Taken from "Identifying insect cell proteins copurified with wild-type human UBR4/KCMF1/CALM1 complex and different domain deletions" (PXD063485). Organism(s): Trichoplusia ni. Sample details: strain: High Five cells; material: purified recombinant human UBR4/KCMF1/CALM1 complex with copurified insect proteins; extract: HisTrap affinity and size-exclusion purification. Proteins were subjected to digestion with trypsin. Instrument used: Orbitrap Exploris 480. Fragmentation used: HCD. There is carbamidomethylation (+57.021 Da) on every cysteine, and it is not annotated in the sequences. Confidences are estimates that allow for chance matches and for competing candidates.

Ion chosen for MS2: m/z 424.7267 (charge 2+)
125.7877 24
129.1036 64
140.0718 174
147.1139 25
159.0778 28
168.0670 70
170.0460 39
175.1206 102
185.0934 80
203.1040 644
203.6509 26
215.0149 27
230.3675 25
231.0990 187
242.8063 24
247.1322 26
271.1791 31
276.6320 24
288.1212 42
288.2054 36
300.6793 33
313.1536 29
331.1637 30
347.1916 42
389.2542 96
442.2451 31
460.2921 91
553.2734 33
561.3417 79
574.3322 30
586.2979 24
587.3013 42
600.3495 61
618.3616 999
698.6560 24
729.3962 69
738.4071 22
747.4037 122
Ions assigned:
ion	m/z
y1	175.12
y2	288.21
y3	389.25
y4	460.29
y5	561.34
y6	618.36
y7	747.40
b2	231.10
b3	288.12
y2-NH3	271.18
y6-H2O	600.35
y6-H2O²⁺	300.68
y7-H2O	729.40
a2	203.10
int(GT)	159.08
int(GTAT)	331.16
Hits:
1) TEGTATIR (prob. 0.99)
Formula: C34H61N11O14
Theoretical neutral mass: 847.4399 Da
Precursor error: -1.3 ppm
Matched intensity: 75%